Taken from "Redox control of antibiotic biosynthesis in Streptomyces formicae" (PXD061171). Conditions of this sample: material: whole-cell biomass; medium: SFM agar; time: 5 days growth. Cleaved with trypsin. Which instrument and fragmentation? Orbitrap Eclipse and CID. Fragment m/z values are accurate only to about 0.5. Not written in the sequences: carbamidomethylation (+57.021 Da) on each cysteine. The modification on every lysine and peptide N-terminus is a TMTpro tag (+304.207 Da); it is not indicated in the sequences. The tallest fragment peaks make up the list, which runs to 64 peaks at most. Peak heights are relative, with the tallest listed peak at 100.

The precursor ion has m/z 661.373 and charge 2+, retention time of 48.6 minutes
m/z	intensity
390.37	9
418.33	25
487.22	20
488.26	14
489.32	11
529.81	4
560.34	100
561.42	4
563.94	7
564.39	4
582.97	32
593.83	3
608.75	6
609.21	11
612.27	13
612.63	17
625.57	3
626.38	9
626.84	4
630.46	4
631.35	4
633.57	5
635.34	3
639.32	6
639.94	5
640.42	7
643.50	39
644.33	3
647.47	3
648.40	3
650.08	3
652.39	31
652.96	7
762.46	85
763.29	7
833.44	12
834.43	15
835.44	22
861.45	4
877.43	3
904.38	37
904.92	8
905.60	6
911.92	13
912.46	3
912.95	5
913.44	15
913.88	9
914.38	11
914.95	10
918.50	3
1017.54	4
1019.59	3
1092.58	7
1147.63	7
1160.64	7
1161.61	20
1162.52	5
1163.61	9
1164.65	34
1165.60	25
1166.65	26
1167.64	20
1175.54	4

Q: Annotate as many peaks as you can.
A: 560.34 [y6]; 833.44 [y9]; 904.38 [y10]; 418.33 [b1]; 489.32 [b2]; 647.47 [b4]; 861.45 [b6]; 918.50 [b7]; 1019.59 [b8]; 1147.63 [b10]; 390.37 [a1]; 762.46 [y8 or b5]; 652.39 [precursor-H2O²⁺]; 561.42 [y6 isotope]

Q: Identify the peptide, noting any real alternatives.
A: IAASDVGTGAR
Chance of being right: 0.99
Could also be: none